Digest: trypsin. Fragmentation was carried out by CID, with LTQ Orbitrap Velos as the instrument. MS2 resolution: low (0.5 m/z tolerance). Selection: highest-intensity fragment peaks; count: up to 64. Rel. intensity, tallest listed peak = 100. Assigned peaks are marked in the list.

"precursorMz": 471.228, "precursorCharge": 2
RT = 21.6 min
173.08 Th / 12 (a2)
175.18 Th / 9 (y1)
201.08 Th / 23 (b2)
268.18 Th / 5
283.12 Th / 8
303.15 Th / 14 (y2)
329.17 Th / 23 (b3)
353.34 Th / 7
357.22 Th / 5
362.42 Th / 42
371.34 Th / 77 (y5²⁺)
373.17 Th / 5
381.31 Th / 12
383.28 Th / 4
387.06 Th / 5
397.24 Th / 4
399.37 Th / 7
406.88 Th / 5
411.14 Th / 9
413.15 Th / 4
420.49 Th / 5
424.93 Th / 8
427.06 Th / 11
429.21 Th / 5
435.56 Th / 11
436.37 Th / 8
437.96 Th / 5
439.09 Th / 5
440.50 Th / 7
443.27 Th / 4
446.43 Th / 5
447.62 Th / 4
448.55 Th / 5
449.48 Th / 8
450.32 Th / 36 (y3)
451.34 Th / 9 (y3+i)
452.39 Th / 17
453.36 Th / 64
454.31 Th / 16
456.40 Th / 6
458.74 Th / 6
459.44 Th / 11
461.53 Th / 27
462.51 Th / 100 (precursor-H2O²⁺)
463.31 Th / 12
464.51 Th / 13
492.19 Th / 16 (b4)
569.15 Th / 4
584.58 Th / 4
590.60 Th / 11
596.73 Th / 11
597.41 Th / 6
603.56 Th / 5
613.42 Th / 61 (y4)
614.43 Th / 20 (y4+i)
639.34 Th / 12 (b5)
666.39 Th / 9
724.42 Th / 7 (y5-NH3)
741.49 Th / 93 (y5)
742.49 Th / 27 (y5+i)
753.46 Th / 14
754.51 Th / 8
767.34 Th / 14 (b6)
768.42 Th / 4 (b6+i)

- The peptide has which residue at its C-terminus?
  That is arginine (R).

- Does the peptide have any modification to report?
  Negative.

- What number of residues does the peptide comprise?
  It contains 7 residues.

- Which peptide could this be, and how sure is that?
  AEQYFQR, very strong, 99%

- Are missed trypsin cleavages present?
  No.

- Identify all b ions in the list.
  b2, b3, b4, b5 and b6.

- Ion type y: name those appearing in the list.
  y1, y2, y3, y4 and y5.